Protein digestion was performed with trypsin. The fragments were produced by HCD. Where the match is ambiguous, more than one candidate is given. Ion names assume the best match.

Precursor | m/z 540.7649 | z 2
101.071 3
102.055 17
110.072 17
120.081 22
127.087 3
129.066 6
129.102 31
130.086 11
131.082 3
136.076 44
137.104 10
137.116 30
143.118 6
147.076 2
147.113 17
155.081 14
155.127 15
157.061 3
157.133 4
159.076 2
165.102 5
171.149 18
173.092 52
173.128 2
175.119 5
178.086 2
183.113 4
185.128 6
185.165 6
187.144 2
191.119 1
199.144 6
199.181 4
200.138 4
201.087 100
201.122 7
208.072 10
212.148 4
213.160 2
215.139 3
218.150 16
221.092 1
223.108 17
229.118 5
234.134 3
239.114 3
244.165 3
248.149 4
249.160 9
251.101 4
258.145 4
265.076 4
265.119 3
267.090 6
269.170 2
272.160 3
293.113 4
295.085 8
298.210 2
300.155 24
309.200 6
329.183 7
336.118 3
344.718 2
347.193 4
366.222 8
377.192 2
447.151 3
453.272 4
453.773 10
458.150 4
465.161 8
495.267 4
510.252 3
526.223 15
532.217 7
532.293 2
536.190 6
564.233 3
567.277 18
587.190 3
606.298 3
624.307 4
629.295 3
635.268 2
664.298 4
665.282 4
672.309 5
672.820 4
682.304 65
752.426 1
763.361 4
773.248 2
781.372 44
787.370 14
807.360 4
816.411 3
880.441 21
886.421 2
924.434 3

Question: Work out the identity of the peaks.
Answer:
102.055 → imm(E)
129.102 → y(1)-H2O+
130.086 → y(1)-NH3+
136.076 → imm(Y)
147.113 → y(1)+
171.149 → int(VV-CO)
173.092 → a(2)+
199.144 → int(VV)
200.138 → y(2)-H2O+
201.087 → b(2)+
201.122 → y(2)-NH3+
218.150 → y(2)+
221.092 → int(GY)
229.118 → int(EV)
265.119 → int(YE-CO)
272.160 → a(3)+
293.113 → int(YE)
300.155 → b(3)+
329.183 → y(3)-H2O+
336.118 → int(N(deam)GY)
347.193 → y(3)+
465.161 → int(N(deam)GYE)
510.252 → y(4)+
567.277 → y(5)+
664.298 → y(6)-H2O+
665.282 → y(6)-NH3+
682.304 → y(6)+
763.361 → y(7)-H2O+
781.372 → y(7)+
880.441 → y(8)+

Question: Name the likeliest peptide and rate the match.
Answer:
#1 AEVVN(deam)GYEAK (confidence 0.99)

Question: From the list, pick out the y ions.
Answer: y1, y2, y3, y4, y5, y6, y7 and y8.

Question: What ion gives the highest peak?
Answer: It is b(2)+ at m/z 201.087: the first 2 residues (AE), charge 1+.

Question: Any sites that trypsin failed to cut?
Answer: No, none.

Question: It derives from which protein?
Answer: Ankyrin repeat domain-containing protein 13A (ANKRD13A, Q8IZ07), residues 258 to 267.